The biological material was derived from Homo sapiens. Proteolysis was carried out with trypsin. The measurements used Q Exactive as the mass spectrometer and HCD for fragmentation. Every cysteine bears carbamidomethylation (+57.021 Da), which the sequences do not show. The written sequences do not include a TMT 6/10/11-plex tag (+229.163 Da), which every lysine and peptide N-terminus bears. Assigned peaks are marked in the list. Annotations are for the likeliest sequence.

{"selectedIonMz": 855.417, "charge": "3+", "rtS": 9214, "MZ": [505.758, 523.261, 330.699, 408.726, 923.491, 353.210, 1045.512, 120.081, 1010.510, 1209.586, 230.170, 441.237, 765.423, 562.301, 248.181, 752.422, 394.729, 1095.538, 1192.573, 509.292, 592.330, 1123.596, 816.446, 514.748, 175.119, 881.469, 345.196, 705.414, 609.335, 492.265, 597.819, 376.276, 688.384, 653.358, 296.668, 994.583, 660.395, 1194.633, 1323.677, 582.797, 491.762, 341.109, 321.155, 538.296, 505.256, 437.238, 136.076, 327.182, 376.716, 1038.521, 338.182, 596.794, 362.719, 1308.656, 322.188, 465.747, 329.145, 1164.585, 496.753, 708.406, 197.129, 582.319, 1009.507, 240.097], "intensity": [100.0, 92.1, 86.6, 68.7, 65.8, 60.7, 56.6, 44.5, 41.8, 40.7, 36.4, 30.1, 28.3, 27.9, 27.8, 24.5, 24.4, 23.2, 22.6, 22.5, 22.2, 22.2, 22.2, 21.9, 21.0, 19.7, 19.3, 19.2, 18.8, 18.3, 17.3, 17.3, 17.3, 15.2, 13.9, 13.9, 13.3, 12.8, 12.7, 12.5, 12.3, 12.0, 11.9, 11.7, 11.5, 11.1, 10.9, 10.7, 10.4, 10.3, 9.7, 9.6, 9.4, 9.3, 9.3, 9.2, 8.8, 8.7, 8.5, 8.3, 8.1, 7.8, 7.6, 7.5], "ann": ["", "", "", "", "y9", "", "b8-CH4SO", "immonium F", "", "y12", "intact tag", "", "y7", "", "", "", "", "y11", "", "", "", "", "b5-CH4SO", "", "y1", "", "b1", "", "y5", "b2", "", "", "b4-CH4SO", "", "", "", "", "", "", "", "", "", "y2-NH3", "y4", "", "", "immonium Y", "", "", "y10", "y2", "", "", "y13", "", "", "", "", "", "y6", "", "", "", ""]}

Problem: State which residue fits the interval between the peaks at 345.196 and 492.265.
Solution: Peak-to-peak difference 147.069; matches phenylalanine (F), residue mass 147.068.

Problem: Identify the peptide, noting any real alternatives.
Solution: DFM[Oxidation]IQGGDFVNGDGTGVASIYR
Confidence: high, 99%

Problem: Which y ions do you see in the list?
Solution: y1, y2, y4, y5, y6, y7, y9, y10, y11, y12 and y13.

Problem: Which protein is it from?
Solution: Peptidyl-prolyl cis-trans isomerase H (PPIH, O43447), residues 71 to 92.

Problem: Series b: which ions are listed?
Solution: b1 and b2.